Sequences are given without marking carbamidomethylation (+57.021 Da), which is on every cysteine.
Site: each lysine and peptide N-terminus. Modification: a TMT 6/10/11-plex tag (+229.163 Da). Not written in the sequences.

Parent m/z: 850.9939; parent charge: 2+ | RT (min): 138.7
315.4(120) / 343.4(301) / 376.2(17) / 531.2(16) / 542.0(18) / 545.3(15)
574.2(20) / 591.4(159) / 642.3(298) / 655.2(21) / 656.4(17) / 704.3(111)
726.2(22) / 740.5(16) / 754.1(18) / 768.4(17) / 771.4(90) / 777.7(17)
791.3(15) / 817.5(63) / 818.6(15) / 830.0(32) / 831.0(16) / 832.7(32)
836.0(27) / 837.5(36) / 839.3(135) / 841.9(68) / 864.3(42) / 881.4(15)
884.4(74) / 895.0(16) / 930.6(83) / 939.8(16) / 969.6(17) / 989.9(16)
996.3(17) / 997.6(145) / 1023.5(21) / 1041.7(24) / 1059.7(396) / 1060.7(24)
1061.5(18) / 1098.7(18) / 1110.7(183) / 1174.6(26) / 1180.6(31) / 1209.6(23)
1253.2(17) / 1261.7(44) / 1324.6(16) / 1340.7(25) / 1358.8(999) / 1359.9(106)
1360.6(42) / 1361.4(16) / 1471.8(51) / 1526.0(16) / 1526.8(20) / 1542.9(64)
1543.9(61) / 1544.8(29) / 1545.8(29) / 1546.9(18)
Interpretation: LPSDELILPYVGR [confident, 99%]
Elemental formula: C76[13C]4H130N17[15N]O22
Calculated mass: 1699.9712 Da
Matched intensity: 74%
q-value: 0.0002
Protein's organism: Paratrimastix pyriformis
Measured neutral mass: 1699.973 Da
Interpreted peaks:
ion	m/z
a1	315.4
b1	343.4
y5	591.4
b4	642.3
y6	704.3
b5	771.4
y7	817.5
y7 13C	818.6
b6	884.4
y8	930.6
b7	997.6
y9-H2O	1041.7
y9	1059.7
y9 13C	1060.7
b8	1110.7
y10	1174.6
y11	1261.7
y12-H2O	1340.7
y12	1358.8
y12 13C	1359.9
b12	1526.8

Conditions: This one is from Paratrimastix pyriformis. Recorded for this sample: material: cells; tmt channels: differential centrifugation subcellular fractions (LOPIT). Protein digestion was performed with trypsin. Acquisition: CID on Orbitrap Fusion. Fragment tolerance: 0.5 m/z.